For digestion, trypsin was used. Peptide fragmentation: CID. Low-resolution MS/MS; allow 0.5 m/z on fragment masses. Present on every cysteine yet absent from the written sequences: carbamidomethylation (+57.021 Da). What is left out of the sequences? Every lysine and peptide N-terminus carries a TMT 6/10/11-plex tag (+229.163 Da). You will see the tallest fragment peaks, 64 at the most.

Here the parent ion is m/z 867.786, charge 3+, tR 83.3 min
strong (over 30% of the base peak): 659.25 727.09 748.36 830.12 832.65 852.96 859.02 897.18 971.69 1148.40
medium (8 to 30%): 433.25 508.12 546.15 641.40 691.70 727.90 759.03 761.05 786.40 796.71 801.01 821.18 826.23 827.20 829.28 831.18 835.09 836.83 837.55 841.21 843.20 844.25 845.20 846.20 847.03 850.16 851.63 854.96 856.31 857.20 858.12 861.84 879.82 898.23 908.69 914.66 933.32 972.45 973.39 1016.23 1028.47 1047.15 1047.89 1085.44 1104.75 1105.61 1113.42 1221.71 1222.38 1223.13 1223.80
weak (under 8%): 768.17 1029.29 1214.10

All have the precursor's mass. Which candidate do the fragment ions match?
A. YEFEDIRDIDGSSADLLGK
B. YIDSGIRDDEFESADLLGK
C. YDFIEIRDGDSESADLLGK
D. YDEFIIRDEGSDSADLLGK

C, which is YDFIEIRDGDSESADLLGK.

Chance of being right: 99%
Fragment ions:
- 433.25: y2
- 508.12: b2
- 546.15: y3
- 641.40: b8^2 or y4-H2O
- 659.25: y4
- 727.09: b10^2
- 768.17: b4
- 845.20: y6
- 852.96: y14^2
- 861.84: prec-H2O^3
- 897.18: b5
- 898.23: b5 iso1
- 971.69: b15^2
- 1028.47: b16^2
- 1113.42: b18^2
- 1148.40: y9